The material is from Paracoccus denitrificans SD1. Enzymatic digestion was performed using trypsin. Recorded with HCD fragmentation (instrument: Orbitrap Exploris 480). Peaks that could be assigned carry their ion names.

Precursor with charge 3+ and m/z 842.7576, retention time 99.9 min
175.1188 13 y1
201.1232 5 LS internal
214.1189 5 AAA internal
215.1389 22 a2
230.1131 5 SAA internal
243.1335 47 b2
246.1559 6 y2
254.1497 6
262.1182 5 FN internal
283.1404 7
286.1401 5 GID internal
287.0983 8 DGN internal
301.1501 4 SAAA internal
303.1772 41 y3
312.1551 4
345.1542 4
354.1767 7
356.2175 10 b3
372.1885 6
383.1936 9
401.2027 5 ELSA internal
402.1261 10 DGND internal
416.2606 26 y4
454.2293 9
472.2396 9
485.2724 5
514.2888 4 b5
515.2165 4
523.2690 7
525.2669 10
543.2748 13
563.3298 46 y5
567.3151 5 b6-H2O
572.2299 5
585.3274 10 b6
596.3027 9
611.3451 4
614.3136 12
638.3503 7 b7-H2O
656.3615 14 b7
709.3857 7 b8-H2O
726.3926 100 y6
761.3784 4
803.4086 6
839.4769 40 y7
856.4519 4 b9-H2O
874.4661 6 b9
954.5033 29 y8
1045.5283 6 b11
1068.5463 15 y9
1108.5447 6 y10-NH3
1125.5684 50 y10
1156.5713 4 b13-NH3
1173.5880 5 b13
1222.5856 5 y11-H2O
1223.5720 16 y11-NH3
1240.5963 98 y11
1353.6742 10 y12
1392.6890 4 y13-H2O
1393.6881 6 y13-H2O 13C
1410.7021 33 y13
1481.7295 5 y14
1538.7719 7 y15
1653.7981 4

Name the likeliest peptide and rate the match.
LELSAAAAFNGAGIDGNDIYFLGAR (0.99)